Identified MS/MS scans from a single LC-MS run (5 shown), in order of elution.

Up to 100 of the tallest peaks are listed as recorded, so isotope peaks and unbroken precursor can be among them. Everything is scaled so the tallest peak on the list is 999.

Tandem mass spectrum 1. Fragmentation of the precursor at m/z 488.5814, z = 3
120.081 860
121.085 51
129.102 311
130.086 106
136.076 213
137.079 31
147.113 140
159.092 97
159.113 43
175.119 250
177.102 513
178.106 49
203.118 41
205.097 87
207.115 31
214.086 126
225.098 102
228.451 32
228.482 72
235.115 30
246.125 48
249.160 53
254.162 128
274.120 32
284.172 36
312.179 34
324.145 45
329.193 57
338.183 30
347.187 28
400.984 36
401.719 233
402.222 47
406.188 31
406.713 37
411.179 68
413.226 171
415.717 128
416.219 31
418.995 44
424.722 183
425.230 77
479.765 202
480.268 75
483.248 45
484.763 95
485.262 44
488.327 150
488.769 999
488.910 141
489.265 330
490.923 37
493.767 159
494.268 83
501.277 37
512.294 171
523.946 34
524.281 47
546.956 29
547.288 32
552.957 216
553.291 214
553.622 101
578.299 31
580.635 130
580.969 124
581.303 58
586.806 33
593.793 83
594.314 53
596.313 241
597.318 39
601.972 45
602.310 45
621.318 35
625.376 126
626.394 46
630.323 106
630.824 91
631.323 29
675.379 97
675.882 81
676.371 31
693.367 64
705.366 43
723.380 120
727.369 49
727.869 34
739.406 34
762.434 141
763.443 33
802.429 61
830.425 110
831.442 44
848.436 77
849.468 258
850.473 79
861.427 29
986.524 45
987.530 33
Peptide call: GFSWHSHLVTHR (99%)
PTMs: none
Calculated monoisotopic mass: 1462.7218 Da
Explained intensity: 38%
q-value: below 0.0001
Taxon: Homo sapiens
Fragment matches: immonium F at 120.081, immonium F isotope at 121.085, immonium W at 159.092, y1 at 175.119, a2 at 177.102, a2 isotope at 178.106, b2 at 205.097, y3++ at 207.115, HS internal at 225.098, b3-H2O at 274.120, y2 at 312.179, WH internal at 324.145, SHL internal at 338.183, b7-H2O++ at 411.179, y3 at 413.226, y7++ at 425.230, y8-H2O++ at 484.763, y8-H2O++ isotope at 485.262, y8++ at 493.767, y8++ isotope at 494.268, y4 at 512.294, y9-NH3++ at 578.299, y9++ at 586.806, y10-H2O++ at 621.318, y5 at 625.376, y10++ at 630.323, y10++ isotope at 630.824, y10++ 2nd isotope at 631.323, y6 at 762.434, y6 isotope at 763.443, y7 at 849.468, y7 isotope at 850.473, y8 at 986.524, y8 isotope at 987.530

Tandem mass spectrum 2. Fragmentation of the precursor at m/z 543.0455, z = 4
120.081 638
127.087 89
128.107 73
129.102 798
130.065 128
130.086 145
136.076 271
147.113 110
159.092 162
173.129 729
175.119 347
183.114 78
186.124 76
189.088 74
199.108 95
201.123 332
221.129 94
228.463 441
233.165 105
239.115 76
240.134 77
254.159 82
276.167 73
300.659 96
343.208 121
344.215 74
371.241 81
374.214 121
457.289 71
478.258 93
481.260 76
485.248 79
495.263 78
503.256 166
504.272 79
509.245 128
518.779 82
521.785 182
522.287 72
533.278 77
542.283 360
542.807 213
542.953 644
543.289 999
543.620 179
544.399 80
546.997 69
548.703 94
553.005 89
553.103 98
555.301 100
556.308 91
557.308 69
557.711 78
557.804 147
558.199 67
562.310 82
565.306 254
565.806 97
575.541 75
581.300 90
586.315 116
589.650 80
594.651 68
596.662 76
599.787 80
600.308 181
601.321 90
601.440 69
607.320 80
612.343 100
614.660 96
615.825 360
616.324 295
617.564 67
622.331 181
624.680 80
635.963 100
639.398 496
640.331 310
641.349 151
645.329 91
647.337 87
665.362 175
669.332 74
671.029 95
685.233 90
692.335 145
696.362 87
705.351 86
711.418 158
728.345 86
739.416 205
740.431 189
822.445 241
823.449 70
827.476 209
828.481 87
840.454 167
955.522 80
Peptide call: ESRPGLVTVTSSQSTPAKAPR (99%)
PTMs: none
Calculated monoisotopic mass: 2168.1549 Da
Explained intensity: 30%
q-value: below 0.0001
Taxon: Homo sapiens
Fragment matches: y1 at 175.119, a2 at 189.088, y2-H2O at 254.159, y3 at 343.208, b5-H2O at 509.245, y10++ at 521.785, y10++ isotope at 522.287, b11-H2O++ at 555.301, y11++ at 565.306, y11++ isotope at 565.806, y12-NH3++ at 607.320, a6 at 612.343, y12++ at 615.825, y12++ isotope at 616.324, b6-H2O at 622.331, y6 at 639.398, b6 at 640.331, y13++ at 665.362, a7 at 711.418, b7 at 739.416, y7 at 740.431, b8-H2O at 822.445, b8-H2O isotope at 823.449, y8 at 827.476, y8 isotope at 828.481, b8 at 840.454, y9 at 955.522

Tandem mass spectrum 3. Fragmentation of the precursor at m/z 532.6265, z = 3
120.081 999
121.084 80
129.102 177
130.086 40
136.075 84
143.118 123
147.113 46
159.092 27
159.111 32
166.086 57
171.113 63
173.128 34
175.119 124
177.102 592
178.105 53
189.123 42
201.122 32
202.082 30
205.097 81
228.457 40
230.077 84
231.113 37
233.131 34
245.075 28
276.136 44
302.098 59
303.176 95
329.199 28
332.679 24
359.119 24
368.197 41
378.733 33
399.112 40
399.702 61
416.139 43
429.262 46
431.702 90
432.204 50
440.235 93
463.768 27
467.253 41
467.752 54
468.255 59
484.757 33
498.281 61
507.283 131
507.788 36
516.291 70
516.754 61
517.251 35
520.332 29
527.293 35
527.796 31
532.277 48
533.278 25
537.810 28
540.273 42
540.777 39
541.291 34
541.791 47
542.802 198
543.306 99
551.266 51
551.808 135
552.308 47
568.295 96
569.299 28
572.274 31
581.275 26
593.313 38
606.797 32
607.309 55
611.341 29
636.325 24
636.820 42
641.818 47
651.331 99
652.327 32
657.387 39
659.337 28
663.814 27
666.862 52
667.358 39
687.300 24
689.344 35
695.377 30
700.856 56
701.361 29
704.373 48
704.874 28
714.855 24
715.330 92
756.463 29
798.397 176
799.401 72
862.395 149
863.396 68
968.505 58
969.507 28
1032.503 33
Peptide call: HRLIHVTSSAFTGLG (99%)
PTMs: none
Calculated monoisotopic mass: 1594.8580 Da
Explained intensity: 34%
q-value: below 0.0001
Taxon: Homo sapiens
Fragment matches: immonium F at 120.081, immonium F isotope at 121.084, y2-H2O at 171.113, y2 at 189.123, b5++ at 329.199, b6++ at 378.733, b7++ at 429.262, b8-H2O++ at 463.768, b9-H2O++ at 507.283, b9-H2O++ isotope at 507.788, b9++ at 516.291, b4 at 520.332, b10-H2O++ at 542.802, b10-H2O++ isotope at 543.306, b10++ at 551.808, b10++ isotope at 552.308, b5 at 657.387, b12-H2O++ at 666.862, b12-H2O++ isotope at 667.358, b13-H2O++ at 695.377, b13++ at 704.373, b13++ isotope at 704.874, b6 at 756.463
Looks chimeric with: GFNDEGIFM[+15.9949]QHQR (3+), giving y1 at 175.119, b2 at 205.097, y2 at 303.176, y3 at 440.235, y4 at 568.295, y5 at 715.330, y6 at 862.395, y8 at 1032.503

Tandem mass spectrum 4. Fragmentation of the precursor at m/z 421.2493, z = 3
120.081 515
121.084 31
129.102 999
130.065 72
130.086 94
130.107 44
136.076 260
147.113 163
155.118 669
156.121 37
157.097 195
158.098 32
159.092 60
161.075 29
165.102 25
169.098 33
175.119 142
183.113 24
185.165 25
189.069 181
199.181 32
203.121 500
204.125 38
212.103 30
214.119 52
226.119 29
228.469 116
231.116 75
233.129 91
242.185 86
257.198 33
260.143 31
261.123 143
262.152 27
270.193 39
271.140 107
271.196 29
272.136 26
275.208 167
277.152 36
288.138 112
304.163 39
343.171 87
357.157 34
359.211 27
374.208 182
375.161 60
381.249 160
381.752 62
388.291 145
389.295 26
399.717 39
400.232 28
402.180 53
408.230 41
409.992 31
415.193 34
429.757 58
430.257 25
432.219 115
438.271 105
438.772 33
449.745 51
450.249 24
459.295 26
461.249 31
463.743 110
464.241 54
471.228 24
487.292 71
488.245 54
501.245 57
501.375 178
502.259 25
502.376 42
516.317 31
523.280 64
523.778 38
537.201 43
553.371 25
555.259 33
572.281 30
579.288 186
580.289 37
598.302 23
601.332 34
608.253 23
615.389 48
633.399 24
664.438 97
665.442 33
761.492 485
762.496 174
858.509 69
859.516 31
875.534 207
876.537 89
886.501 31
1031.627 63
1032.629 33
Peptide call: VMGVNPYILKK (99%)
PTMs: none
Calculated monoisotopic mass: 1260.7264 Da
Explained intensity: 55%
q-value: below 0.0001
Taxon: Homo sapiens
Fragment matches: y1-H2O at 129.102, y1-NH3 at 130.086, y1-H2O isotope at 130.107, immonium Y at 136.076, y1 at 147.113, a2 at 203.121, a2 isotope at 204.125, b2 at 231.116, y2-H2O at 257.198, a3 at 260.143, GVN internal at 271.140, y2 at 275.208, b3 at 288.138, PYI internal at 374.208, y6++ at 381.249, y6++ isotope at 381.752, y3 at 388.291, y3 isotope at 389.295, MGVN internal at 402.180, y7-NH3++ at 429.757, y7-NH3++ isotope at 430.257, y7++ at 438.271, y7++ isotope at 438.772, PYIL internal at 487.292, b5 at 501.245, y4 at 501.375, y4 isotope at 502.376, y9++ at 516.317, b6 at 598.302, PYILK internal at 615.389, y5 at 664.438, y5 isotope at 665.442, y6 at 761.492, y6 isotope at 762.496, y7-NH3 at 858.509, y7-NH3 isotope at 859.516, y7 at 875.534, y7 isotope at 876.537, y9 at 1031.627, y9 isotope at 1032.629

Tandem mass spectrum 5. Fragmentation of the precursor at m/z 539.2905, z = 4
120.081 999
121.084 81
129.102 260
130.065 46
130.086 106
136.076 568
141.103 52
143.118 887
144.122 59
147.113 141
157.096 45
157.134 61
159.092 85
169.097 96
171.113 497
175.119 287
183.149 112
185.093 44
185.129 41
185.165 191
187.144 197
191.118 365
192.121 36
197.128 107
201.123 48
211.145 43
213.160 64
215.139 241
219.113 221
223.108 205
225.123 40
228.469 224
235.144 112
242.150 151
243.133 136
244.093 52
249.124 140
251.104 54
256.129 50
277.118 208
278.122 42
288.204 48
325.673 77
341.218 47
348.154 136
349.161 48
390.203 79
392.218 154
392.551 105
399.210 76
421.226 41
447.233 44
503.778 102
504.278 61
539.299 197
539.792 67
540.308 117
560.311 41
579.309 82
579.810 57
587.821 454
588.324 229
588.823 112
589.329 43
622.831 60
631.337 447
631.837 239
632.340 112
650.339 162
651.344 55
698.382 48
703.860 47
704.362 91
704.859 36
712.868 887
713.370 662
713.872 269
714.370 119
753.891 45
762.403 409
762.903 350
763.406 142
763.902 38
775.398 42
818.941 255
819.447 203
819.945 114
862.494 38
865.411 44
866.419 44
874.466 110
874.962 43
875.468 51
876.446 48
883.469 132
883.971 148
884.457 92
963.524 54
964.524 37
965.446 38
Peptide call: GLAFELVYSPAIKDSTMRR (99%)
PTMs: none
Calculated monoisotopic mass: 2153.1303 Da
Explained intensity: 82%
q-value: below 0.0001
Taxon: Homo sapiens
Fragment matches: immonium F at 120.081, immonium F isotope at 121.084, immonium Y at 136.076, PA-CO internal at 141.103, a2 at 143.118, a2 isotope at 144.122, SP-CO internal at 157.096, LA-CO internal at 157.134, PA internal at 169.097, b2 at 171.113, y1 at 175.119, SP internal at 185.093, LA internal at 185.129, LV-CO internal at 185.165, AF-CO internal at 191.118, AF-CO internal isotope at 192.121, LV internal at 213.160, EL-CO internal at 215.139, AF internal at 219.113, YS-CO internal at 223.108, EL-H2O internal at 225.123, b3 at 242.150, EL internal at 243.133, FE-CO internal at 249.124, YS internal at 251.104, SPA internal at 256.129, FE internal at 277.118, FE internal isotope at 278.122, y5++ at 325.673, AFE internal at 348.154, AFE internal isotope at 349.161, FEL internal at 390.203, y10+++ at 392.218, y10+++ isotope at 392.551, y11+++ at 421.226, y7++ at 447.233, y8++ at 503.778, y8++ isotope at 504.278, y10-NH3++ at 579.309, y10-NH3++ isotope at 579.810, y10++ at 587.821, y10++ isotope at 588.324, y10++ 2nd isotope at 588.823, y10++ 3rd isotope at 589.329, y11-NH3++ at 622.831, b6 at 631.337, b6 isotope at 632.340, y5 at 650.339, y5 isotope at 651.344, y12-H2O++ at 703.860, y12-NH3++ at 704.362, y12-NH3++ isotope at 704.859, y12++ at 712.868, y12++ isotope at 713.370, y12++ 2nd isotope at 713.872, y12++ 3rd isotope at 714.370, y13-NH3++ at 753.891, y13++ at 762.403, y13++ isotope at 762.903, y13++ 2nd isotope at 763.406, y13++ 3rd isotope at 763.902, y14++ at 818.941, y14++ isotope at 819.447, y14++ 2nd isotope at 819.945, y15-H2O++ at 874.466, y15-H2O++ isotope at 874.962, y15-H2O++ 2nd isotope at 875.468, y7-NH3 at 876.446, y15++ at 883.469, y15++ isotope at 883.971

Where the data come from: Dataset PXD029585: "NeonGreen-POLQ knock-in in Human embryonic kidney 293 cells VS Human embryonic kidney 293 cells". Taxonomy: Homo sapiens. Conditions of this sample: strain: HEK-293T; material: nuclear extract; extract: mNeonGreen-Trap immunoprecipitation. Protease for the digest: trypsin. Fragmentation by HCD; spectra measured on Orbitrap Exploris 480.